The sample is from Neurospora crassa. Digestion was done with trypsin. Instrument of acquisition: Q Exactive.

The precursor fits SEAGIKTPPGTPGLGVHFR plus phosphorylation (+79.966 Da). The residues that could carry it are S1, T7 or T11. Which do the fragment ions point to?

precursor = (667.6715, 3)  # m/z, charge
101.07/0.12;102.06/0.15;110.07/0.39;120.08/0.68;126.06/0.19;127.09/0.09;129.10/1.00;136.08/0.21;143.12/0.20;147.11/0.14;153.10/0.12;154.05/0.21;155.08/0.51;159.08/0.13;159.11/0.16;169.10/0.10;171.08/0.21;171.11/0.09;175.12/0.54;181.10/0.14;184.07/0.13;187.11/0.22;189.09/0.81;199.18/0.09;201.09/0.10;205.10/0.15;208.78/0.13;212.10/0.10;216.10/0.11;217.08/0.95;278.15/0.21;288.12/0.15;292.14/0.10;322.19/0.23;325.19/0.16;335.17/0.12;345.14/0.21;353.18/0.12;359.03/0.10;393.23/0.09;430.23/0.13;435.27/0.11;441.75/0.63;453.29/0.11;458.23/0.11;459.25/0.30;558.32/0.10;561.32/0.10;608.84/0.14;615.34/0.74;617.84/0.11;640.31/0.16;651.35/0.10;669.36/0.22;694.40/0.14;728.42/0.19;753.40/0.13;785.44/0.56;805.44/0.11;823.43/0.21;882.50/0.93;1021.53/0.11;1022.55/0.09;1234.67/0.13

The position is T7, as in SEAGIKT[Phospho]PPGTPGLGVHFR. The site that agrees with y12²⁺ at 617.84 and y12 at 1234.67 is T7 and not T11. b2 at 217.08, b3 at 288.12 and b4 at 345.14: consistent with T7, not with S1.

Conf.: 0.95
Explained peaks: b2 (217.08) | y8 (882.50) | a2 (189.09) | y5 (615.34) | imm F (120.08) | y8²⁺ (441.75) | y7 (785.44) | y1 (175.12) | internal-PG (155.08) | imm H (110.07) | y3 (459.25) | y2 (322.19) | b7-H3PO4 (669.36) | b4 (345.14) | internal-GI-CO (143.12) | y6 (728.42) | internal-PGLG (325.19) | imm E (102.06) | b3 (288.12) | y12-H2O²⁺ (608.84) | a5 (430.23) | internal-GT (159.08) | y12 (1234.67) | internal-PPGT (353.18) | b5 (458.23) | b11-H3PO4 (1021.53) | y12²⁺ (617.84) | y4 (558.32) | internal-PGLGVH (561.32) | internal-EA (201.09) | y7²⁺ (393.23) | internal-GI (171.11) | internal-PG-CO (127.09) | y10-H2O (1022.55)